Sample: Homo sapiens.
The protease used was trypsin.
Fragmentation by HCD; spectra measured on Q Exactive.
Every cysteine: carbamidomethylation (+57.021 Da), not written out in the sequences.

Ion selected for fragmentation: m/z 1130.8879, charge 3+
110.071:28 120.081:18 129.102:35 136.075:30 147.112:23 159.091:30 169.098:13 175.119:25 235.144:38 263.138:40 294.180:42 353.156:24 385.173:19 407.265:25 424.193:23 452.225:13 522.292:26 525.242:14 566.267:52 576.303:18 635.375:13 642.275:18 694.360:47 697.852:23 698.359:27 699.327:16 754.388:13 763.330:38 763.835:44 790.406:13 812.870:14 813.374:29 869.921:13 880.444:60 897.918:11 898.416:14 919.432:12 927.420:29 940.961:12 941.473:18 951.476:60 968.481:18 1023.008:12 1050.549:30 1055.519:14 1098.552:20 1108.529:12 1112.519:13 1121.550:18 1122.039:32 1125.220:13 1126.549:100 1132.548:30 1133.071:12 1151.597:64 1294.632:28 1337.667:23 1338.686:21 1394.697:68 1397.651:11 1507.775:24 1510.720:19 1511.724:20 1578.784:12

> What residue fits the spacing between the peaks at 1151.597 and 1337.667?
Gap 186.070: tryptophan (W), residue mass 186.079.

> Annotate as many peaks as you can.
1126.549: b10; 1394.697: y11; 1151.597: y9; 951.476: y7; 880.444: y6; 566.267: y4; 694.360: y5; 263.138: b2; 235.144: a2; 136.075: Y immonium; 159.091: W immonium; 1050.549: y8; 1294.632: b12; 698.359: b13(2+); 175.119: y1; 1507.775: y12; 1337.667: y10; 697.852: y11(2+); 1511.724: b14 isotope; 1098.552: a10; 385.173: int. PATD; 1510.720: b14; 968.481: b8; 576.303: y9(2+); 898.416: b18-17(2+); 1055.519: b9; 169.098: int. AP; 452.225: y3; 1125.220: parent-17(3+); 754.388: y12(2+); 1133.071: y21(2+); 1108.529: b10-18; 940.961: y17(2+); 897.918: b18-18(2+)

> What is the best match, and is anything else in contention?
- YVLTGRYDSAPATDGSGTALGWTVAWKNNYR - 0.99

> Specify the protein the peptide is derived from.
Streptavidin (P22629, Streptomyces avidinii), residues 78 to 108.

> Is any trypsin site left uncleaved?
Yes: after R6 and K27 (2 in all).

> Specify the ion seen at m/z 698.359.
For m/z 698.359, the assignment is b13(2+): the first 13 residues (YVLTGRYDSAPAT), charge 2+.